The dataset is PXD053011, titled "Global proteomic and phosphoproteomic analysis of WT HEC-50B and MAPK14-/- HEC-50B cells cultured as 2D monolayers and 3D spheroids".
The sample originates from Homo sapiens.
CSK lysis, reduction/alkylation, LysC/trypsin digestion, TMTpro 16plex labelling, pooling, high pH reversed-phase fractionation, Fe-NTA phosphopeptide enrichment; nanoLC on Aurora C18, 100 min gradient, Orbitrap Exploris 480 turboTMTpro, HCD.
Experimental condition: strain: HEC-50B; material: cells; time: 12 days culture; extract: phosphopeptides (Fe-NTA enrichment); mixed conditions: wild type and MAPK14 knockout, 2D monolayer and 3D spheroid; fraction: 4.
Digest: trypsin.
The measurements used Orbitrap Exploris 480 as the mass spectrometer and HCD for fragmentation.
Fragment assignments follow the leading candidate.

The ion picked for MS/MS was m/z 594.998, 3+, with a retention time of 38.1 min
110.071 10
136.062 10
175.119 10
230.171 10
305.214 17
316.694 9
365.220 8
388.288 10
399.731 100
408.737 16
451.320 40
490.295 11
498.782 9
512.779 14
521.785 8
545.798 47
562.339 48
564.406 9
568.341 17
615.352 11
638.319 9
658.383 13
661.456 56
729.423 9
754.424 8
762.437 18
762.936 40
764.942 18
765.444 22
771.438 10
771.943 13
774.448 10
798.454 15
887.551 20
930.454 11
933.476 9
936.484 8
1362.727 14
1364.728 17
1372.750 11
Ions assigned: 451.32 y1 +K[TMTpro], 564.41 y2 +L, 661.46 y3 +P, 887.55 y5 +PE, 1364.73 y9, 316.69 b3 2+ +[TMTpro]-NRG, 365.22 b4 2+ +P, 615.35 b3-NH3, 798.45 b5-H3PO4, 399.73 b5-H3PO4 2+, 512.78 b7-H3PO4 2+, 562.34 parent-H3PO4 3+, 305.21 tag ion
Possible peptides:
  [TMTpro]-NRGPS[Phospho]PEPLK[TMTpro], probability 99%
Elemental formula: C63[13C]14H130N17[15N]4O24P
Matched intensity: 49%
Cleavages seen: 7 of 9
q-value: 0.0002
Protein match: Centromere protein I (CENPI, Q92674)
Protein positions: 280-289
Taxon: Homo sapiens